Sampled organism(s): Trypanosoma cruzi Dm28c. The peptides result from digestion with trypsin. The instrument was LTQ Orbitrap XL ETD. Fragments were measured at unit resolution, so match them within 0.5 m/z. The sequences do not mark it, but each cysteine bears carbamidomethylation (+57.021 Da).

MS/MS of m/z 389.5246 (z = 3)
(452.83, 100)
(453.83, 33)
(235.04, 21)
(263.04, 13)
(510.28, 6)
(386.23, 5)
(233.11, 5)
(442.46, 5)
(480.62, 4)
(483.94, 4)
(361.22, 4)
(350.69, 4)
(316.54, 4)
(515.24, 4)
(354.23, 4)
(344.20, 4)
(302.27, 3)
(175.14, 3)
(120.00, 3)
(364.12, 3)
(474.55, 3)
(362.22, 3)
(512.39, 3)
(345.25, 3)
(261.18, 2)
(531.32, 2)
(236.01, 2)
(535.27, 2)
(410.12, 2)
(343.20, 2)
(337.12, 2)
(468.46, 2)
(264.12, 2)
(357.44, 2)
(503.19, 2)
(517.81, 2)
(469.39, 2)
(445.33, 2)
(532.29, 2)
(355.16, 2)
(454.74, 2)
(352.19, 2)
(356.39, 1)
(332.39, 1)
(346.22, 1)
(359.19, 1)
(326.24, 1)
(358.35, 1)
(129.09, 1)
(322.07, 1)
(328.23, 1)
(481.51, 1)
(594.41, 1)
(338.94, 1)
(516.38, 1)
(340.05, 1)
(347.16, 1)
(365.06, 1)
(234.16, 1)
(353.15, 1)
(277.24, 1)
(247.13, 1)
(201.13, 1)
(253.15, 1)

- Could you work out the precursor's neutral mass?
  Multiplying (m/z − 1.00728) by 3 gives a neutral mass of 1165.552 Da.

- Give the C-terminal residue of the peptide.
  Arginine, symbol R.

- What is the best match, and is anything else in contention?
  DFFGGKEPNR, probability 99%

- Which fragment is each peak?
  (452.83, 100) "y8(2+)"
(453.83, 33) "unassigned"
(235.04, 21) "a2"
(263.04, 13) "b2"
(510.28, 6) "unassigned"
(386.23, 5) "y3"
(233.11, 5) "unassigned"
(442.46, 5) "unassigned"
(480.62, 4) "unassigned"
(483.94, 4) "unassigned"
(361.22, 4) "unassigned"
(350.69, 4) "y6(2+)"
(316.54, 4) "unassigned"
(515.24, 4) "y4"
(354.23, 4) "unassigned"
(344.20, 4) "unassigned"
(302.27, 3) "unassigned"
(175.14, 3) "y1"
(120.00, 3) "immonium F"
(364.12, 3) "unassigned"
(474.55, 3) "unassigned"
(362.22, 3) "unassigned"
(512.39, 3) "unassigned"
(345.25, 3) "unassigned"
(261.18, 2) "unassigned"
(531.32, 2) "unassigned"
(236.01, 2) "unassigned"
(535.27, 2) "unassigned"
(410.12, 2) "b3"
(343.20, 2) "unassigned"
(337.12, 2) "unassigned"
(468.46, 2) "unassigned"
(264.12, 2) "unassigned"
(357.44, 2) "unassigned"
(503.19, 2) "unassigned"
(517.81, 2) "unassigned"
(469.39, 2) "unassigned"
(445.33, 2) "unassigned"
(532.29, 2) "unassigned"
(355.16, 2) "unassigned"
(454.74, 2) "unassigned"
(352.19, 2) "unassigned"
(356.39, 1) "unassigned"
(332.39, 1) "unassigned"
(346.22, 1) "unassigned"
(359.19, 1) "unassigned"
(326.24, 1) "unassigned"
(358.35, 1) "unassigned"
(129.09, 1) "unassigned"
(322.07, 1) "unassigned"
(328.23, 1) "unassigned"
(481.51, 1) "unassigned"
(594.41, 1) "unassigned"
(338.94, 1) "unassigned"
(516.38, 1) "y4 isotope"
(340.05, 1) "unassigned"
(347.16, 1) "unassigned"
(365.06, 1) "unassigned"
(234.16, 1) "unassigned"
(353.15, 1) "unassigned"
(277.24, 1) "unassigned"
(247.13, 1) "unassigned"
(201.13, 1) "unassigned"
(253.15, 1) "unassigned"

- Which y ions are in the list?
  y1, y3, y4, y6 and y8.